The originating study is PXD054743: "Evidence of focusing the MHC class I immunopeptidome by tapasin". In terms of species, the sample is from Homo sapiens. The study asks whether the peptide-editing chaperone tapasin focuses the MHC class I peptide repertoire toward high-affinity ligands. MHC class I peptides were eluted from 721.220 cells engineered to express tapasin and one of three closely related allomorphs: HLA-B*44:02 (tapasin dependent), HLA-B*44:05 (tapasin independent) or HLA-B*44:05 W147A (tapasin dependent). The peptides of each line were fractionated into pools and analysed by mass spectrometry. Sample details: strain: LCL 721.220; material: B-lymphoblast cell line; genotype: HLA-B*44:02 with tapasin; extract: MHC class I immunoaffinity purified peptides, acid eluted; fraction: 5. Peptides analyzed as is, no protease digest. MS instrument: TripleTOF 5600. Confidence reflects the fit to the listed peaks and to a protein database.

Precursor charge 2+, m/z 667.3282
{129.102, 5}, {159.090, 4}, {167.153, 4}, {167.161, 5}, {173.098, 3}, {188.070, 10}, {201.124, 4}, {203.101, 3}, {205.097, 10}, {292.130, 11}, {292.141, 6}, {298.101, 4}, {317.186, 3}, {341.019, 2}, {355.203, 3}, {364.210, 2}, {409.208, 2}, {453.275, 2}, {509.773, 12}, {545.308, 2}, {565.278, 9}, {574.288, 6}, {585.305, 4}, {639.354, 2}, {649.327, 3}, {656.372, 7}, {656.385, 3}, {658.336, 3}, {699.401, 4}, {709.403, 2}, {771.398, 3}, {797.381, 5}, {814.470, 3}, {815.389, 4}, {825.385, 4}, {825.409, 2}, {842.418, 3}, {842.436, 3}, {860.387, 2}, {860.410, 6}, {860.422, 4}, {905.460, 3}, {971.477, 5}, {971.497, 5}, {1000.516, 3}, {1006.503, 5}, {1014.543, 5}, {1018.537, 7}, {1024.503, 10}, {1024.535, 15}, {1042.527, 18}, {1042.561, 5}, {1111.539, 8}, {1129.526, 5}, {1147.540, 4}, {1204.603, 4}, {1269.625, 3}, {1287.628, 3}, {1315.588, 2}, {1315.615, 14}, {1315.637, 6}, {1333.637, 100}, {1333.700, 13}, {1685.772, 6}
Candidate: EADIREEKASW (very high)
Elemental formula: C57H88N16O21; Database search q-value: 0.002; Source protein: Tripartite motif-containing protein 5 (TRIM5, Q9C035); Organism: Homo sapiens
Assigned peaks:
W immonium: 159.090
y_1: 205.097
y_2: 292.130
b_3-H2O: 298.101
y_8(2+): 509.773
b_10(2+): 565.278
b_5: 585.305
b_7-H2O: 825.385
y_7: 905.460
b_8: 971.477
y_8-H2O: 1000.516
y_8: 1018.537
b_9-H2O: 1024.503
b_9: 1042.527
b_10-H2O: 1111.539
b_10: 1129.526
y_10: 1204.603
precursor: 1333.637